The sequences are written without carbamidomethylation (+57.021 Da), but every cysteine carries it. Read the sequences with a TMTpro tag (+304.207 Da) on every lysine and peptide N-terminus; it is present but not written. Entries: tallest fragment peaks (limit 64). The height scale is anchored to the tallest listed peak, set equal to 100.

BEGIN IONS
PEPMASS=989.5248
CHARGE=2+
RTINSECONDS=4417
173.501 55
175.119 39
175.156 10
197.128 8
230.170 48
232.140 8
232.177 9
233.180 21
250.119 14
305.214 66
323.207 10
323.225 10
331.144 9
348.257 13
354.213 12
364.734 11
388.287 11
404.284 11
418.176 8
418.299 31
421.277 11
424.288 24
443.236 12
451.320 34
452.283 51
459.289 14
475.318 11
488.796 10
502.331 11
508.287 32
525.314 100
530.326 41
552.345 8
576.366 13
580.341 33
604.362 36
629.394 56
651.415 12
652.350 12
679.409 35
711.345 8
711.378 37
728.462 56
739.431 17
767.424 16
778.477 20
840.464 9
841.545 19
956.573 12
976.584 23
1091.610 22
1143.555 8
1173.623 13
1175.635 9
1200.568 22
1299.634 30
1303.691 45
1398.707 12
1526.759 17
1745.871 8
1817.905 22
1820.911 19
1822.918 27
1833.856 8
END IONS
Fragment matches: 525.314 y5, 305.214 whole tag, 452.283 b1, 175.119 y1, 711.378 y7, 679.409 b3, 580.341 b2, 508.287 y5-NH3, 1299.634 y12, 424.288 a1, 1200.568 y11, 778.477 b4, 1526.759 y14, 354.213 y3-NH3, 651.415 a3, 1398.707 y13, 552.345 a2
Possible peptides:
  FQVVSCIEGEPGPVR - 99%
Monoisotopic mass: 1977.0314 Da
Intensity explained: 38%
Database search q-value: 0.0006
Protein: Katanin p80 WD40 repeat-containing subunit B1 (Katnb1, A0A0G2JX20)
Position in protein: 221-235
Protein's organism: Rattus norvegicus
Precursor neutral mass: 1977.035 Da
Order not fixed by the main ion series: S5-E8, G9-E10, P11-V14

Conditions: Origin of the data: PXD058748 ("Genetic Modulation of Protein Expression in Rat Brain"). The sample was sourced from Rattus norvegicus. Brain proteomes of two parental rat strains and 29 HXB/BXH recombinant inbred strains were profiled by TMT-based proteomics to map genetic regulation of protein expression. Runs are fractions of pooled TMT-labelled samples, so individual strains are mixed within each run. Sample conditions: material: whole brain. Digestion: trypsin. Mass spectrometer: Orbitrap Fusion. Fragmentation method: HCD.